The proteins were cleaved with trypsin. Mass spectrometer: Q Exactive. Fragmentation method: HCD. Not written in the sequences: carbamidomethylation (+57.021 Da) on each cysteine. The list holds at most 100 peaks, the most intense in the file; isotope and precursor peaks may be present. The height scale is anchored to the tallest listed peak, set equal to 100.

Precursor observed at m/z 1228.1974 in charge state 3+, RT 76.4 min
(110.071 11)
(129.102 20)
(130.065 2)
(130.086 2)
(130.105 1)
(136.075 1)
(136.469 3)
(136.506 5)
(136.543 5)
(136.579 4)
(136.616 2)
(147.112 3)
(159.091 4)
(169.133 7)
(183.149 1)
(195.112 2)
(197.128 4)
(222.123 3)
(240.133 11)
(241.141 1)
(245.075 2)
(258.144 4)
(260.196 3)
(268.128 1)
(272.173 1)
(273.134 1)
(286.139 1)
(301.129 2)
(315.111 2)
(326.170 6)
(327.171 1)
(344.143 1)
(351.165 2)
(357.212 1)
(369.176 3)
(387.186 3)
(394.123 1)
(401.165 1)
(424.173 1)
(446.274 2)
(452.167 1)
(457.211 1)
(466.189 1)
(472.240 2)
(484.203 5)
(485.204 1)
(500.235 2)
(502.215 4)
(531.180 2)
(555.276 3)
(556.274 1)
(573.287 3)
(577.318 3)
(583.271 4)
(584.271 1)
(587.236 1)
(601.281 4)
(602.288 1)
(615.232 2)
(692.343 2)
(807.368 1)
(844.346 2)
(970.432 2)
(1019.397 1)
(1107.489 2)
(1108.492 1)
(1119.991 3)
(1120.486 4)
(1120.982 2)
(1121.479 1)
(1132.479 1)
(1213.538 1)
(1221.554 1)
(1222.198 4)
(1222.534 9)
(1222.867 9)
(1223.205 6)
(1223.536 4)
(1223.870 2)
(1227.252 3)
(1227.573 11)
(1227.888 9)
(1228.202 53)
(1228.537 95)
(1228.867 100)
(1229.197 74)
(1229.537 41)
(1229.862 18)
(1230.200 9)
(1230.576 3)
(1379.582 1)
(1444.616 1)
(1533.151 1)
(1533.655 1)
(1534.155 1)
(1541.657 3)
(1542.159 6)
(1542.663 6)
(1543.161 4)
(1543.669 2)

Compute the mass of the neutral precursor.
Using (m/z − 1.00728) × 3, the mass is 3681.570 Da.

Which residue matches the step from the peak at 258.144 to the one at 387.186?
Delta = 129.042; match: glutamate (E) (residue mass 129.043).

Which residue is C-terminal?
That is lysine (K).

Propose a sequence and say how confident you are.
EKEDVPVEMSNGEPGCHYFEQLHYN(deam)DMWLK
Confidence: almost certain

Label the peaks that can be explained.
110.071 [imm. H], 129.102 [y(1)-18], 130.086 [y(1)-17], 130.105 [y(1)-18 M+1], 136.075 [imm. Y], 147.112 [y(1)], 159.091 [imm. W], 240.133 [b(2)-18], 258.144 [b(2)], 260.196 [y(2)], 315.111 [int PGC], 326.170 [int PVE], 327.171 [int PVE M+1], 344.143 [int EDV], 369.176 [b(3)-18], 387.186 [b(3)], 394.123 [int YN(deam)D], 446.274 [y(3)], 452.167 [int PGCH], 457.211 [int PVEM], 472.240 [int KEDV], 484.203 [b(4)-18], 485.204 [b(4)-18 M+1], 502.215 [b(4)], 531.180 [int HYN(deam)D], 573.287 [a(5)], 577.318 [y(4)], 583.271 [b(5)-18], 584.271 [b(5)-18 M+1], 601.281 [b(5)], 602.288 [b(5) M+1], 615.232 [int PGCHY], 692.343 [y(5)], 807.368 [y(6)], 970.432 [y(7)], 1107.489 [y(8)], 1108.492 [y(8) M+1], 1119.991 [y(17)(2+)], 1120.486 [y(17)(2+) M+1], 1120.982 [y(17)(2+) M+2], 1121.479 [y(17)(2+) M+3], 1222.198 [precursor-18(3+)], 1222.534 [precursor-18(3+) M+1], 1222.867 [precursor-18(3+) M+2], 1223.205 [precursor-18(3+) M+3], 1228.202 [precursor(3+)], 1228.537 [precursor(3+) M+1], 1228.867 [precursor(3+) M+2], 1229.197 [precursor(3+) M+3], 1533.151 [y(25)-17(2+)], 1533.655 [y(25)-17(2+) M+1], 1534.155 [y(25)-17(2+) M+2]